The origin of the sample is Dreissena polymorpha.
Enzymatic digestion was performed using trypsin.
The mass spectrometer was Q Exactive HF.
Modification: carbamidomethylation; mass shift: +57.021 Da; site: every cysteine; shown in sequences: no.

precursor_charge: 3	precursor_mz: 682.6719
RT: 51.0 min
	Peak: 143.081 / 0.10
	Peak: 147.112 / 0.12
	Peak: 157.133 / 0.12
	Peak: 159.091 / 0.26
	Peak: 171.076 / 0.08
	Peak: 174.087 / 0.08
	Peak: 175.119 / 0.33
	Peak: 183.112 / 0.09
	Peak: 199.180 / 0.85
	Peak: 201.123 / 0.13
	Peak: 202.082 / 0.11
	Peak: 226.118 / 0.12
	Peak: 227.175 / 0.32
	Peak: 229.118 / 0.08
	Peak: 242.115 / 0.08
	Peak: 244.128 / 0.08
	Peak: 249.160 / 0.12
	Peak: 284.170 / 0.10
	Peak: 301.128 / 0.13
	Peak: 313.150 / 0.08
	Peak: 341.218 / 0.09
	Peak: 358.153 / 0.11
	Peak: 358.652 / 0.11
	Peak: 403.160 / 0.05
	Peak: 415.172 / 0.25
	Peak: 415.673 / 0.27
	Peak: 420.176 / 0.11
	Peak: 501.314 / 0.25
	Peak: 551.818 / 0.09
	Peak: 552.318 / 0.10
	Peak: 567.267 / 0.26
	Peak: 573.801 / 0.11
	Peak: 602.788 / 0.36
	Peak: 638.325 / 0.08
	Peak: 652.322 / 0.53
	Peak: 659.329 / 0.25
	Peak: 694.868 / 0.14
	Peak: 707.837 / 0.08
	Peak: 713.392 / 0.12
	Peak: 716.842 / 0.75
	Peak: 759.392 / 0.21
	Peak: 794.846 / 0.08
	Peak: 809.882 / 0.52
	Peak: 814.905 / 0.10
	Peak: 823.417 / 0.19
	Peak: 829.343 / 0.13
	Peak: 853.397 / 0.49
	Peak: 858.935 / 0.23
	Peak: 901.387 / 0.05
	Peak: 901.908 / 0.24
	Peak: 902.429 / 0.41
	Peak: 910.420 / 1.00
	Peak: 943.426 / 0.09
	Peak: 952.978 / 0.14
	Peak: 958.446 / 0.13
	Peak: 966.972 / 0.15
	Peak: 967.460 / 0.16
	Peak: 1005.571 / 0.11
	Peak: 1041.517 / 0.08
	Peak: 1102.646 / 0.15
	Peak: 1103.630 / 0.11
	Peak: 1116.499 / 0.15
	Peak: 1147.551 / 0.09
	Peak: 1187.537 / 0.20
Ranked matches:
  LLNSWEVAGTCRPQMQR (firm)
Formula: C86H140N28O26S2
Precursor error: +0.2 ppm
Organism: Dreissena polymorpha
Stretches of unproven order: G9-R12, P13-Q16
Marked peaks: 159.09 imm. W; 174.09 int NS-CO; 175.12 y_1; 199.18 a_2; 201.12 int EV-CO; 202.08 int NS; 226.12 int PQ; 227.18 b_2; 229.12 int EV; 341.22 b_3; 403.16 int SWE; 567.27 y_9^2; 602.79 y_10^2; 652.32 y_11^2; 659.33 y_5; 707.84 y_12-H2O^2; 716.84 y_12^2; 809.88 y_13^2; 853.40 y_14^2; 901.91 y_15-NH3^2; 910.42 y_15^2; 1116.50 y_9-NH3; 1187.54 y_10-NH3